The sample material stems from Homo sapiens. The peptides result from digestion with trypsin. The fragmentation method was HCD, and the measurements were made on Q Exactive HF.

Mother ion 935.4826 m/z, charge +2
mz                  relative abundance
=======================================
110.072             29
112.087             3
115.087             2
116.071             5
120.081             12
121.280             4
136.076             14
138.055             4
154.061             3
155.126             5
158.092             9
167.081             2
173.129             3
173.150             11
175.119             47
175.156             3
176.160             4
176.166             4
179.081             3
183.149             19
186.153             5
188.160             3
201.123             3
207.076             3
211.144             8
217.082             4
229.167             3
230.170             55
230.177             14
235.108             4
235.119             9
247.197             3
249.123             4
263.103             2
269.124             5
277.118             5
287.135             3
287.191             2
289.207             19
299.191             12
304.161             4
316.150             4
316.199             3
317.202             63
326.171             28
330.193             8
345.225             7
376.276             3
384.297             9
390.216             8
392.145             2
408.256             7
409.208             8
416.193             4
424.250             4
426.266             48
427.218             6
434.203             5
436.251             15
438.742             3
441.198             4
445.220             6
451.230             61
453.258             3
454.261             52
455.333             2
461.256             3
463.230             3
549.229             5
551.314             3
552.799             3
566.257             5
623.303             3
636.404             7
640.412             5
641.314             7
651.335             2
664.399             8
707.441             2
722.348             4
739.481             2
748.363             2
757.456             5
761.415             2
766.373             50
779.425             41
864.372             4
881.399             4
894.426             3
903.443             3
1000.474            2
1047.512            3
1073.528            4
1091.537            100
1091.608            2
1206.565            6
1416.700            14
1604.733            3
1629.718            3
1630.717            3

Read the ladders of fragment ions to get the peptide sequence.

A neutral mass of 1868.951 Da follows from the precursor at m/z 935.4826 with charge 2+.

Start at 19.018 (water plus a proton) and follow the y series from the C-terminus:
y1 175.119: +156.101 = R
y2 304.161: +129.042 = E
y3 451.230: +147.069 = F
y4 566.257: +115.027 = D
y6 766.373: +200.116 = a gap consistent with L/I + S, or T + V
y7 881.399: +115.026 = D
y9 1091.537: +210.138 = a gap consistent with L/I + P
y10 1206.565: +115.028 = D
y12 1416.700: +210.135 = a gap consistent with L/I + P
From the end of the y ladder to the whole peptide (MH+): 453.26 = a gap consistent with H + S, after taking off the terminal +229.16

Reading the b ions from the N-terminus, with a proton (1.007) as the start:
b1 317.202: +316.195 = S with the terminal +229.16
b2 454.261: +137.059 = H
b3 551.314: +97.053 = P
b4 664.399: +113.085 = L/I
b5 779.425: +115.026 = D

That gives (tmt)-SHPLD<210.138>D<200.116>DFER; these steps do not settle the rest. I and L are not distinguished.

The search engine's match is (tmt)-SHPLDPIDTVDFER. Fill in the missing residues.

210.138 = PI (calculated 210.137)
200.116 = TV (calculated 200.116)
Its calculated mass is 1868.947 Da, and the precursor gives 1868.951.

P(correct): 0.99
Peak labels:
imm(H) 110.07
imm(R-NH3) 112.09
imm(F) 120.08
y1-NH3 158.09
TV-CO internal 173.13
y1 175.12
PL-CO internal 183.15
TV internal 201.12
PL internal 211.14
DT internal 217.08
intact tag 230.17
DF-CO internal 235.11
HP internal 235.12
FE-CO internal 249.12
DF internal 263.10
FE internal 277.12
y2-NH3 287.14
a1 289.21
y2 304.16
DTV internal 316.15
b1 317.20
PLD internal 326.17
DFE internal 392.15
a2 426.27
PIDT internal 427.22
y3-NH3 434.20
b2-H2O 436.25
DPID internal 441.20
y3 451.23
b2 454.26
HPLD internal 463.23
y4-NH3 549.23
b3 551.31
b8^2 552.80
y4 566.26
a4 636.40
PIDTVD internal 641.31
PLDPID internal 651.34
b4 664.40
y6-H2O 748.36
b5-H2O 761.42
y6 766.37
b5 779.43
y7-NH3 864.37
y7 881.40
y9-H2O 1073.53
y9 1091.54
y10 1206.57
y12 1416.70